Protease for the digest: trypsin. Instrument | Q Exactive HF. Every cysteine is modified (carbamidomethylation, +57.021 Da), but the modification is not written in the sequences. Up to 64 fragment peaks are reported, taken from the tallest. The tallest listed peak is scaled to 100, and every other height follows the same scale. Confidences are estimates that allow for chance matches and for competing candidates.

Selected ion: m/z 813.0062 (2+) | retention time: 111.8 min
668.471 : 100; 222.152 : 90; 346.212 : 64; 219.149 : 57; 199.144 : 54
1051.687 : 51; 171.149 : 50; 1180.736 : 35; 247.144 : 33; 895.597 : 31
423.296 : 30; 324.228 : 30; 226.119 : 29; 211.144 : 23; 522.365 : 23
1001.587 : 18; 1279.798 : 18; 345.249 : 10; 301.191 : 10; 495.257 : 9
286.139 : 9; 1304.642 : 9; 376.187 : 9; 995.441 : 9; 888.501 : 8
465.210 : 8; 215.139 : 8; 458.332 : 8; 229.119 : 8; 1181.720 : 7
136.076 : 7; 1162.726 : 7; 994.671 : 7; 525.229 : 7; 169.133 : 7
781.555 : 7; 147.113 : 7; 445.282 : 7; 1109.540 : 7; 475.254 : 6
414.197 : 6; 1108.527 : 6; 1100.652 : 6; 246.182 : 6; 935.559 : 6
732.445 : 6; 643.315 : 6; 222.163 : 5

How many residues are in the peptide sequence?
Length: 15 residues.

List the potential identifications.
1. VVFVEGVNIPLIVVK | 99%

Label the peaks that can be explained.
147.113 [y1]; 171.149 [a2]; 199.144 [b2]; 211.144 [internal IP]; 219.149 [internal VF-CO]; 229.119 [internal VE]; 246.182 [y2]; 247.144 [internal VF]; 286.139 [internal VEG]; 324.228 [internal IPL]; 345.249 [y3]; 346.212 [b3]; 376.187 [internal FVE]; 423.296 [internal PLIV]; 445.282 [b4]; 458.332 [y4]; 475.254 [internal VFVE]; 522.365 [internal PLIVV]; 668.471 [y6]; 781.555 [y7]; 895.597 [y8]; 994.671 [y9]; 1051.687 [y10]; 1162.726 [y11-H2O]; 1180.736 [y11]; 1279.798 [y12]